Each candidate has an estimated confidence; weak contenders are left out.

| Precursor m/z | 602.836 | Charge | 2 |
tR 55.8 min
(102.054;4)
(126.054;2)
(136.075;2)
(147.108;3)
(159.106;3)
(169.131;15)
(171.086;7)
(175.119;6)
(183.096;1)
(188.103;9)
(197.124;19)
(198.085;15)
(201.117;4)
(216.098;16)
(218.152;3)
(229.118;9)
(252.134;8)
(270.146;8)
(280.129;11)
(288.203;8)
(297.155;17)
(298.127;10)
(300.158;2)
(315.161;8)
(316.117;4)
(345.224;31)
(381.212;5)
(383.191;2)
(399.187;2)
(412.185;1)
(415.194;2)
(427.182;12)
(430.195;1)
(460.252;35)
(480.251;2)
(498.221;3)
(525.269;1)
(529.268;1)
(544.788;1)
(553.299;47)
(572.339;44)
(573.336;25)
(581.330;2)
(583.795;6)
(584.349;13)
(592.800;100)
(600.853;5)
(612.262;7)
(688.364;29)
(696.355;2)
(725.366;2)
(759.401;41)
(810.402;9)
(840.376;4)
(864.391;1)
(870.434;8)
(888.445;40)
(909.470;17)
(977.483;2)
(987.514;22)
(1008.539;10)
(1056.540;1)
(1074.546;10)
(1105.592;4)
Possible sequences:
#1 VPVVNDTVYAK | 0.90
Mods: none
Calculated mass: 1203.6499 Da
Intensity explained: 19%
Cleavages seen: 8 of 10
Source protein: J domain-containing protein (PSON_ATCC_30995.1.T0930061, A0A8S1Q2V1)
Residues: 71-81
Observed mass: 1203.657 Da
Residues the ladder does not order: T7-V8, A10-K11
Peak assignments: 553.299 y10++, 987.514 b9, 909.470 y8, 169.131 a2, 1008.539 y9, 810.402 y7, 381.212 y3, 1105.592 y10, 218.152 y2, 136.075 Y immonium, 581.330 y5, 696.355 y6, 544.788 y10-NH3++

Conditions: The proteins underwent trypsin digestion. For these measurements the instrument was LTQ Orbitrap Elite.